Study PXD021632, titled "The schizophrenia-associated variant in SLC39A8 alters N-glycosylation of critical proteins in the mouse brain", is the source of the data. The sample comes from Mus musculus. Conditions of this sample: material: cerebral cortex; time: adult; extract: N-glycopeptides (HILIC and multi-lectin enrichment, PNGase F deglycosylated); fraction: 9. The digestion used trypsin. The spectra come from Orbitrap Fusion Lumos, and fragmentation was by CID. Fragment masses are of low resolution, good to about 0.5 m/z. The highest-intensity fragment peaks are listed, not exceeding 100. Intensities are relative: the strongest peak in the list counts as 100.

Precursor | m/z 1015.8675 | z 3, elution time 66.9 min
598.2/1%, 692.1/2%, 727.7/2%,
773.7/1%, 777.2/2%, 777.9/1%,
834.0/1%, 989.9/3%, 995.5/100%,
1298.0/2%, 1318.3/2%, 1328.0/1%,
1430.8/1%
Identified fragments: no ion series assigned
First choice: [+229.1629]-VPIQSN[+0.9840]ETLLGAVINNVSEAM[+15.9949]ETLTR
Assignment confidence: outside chance
Close rivals: [+229.1629]-VPIQ[+0.9840]SNETLLGAVINNVSEAM[+15.9949]ETLTR [outside chance]; [+229.1629]-VPIQSNETLLGAVIN[+0.9840]NVSEAM[+15.9949]ETLTR [outside chance]; [+229.1629]-VPIQSNETLLGAVINN[+0.9840]VSEAM[+15.9949]ETLTR [outside chance]
Measured neutral mass: 3044.581 Da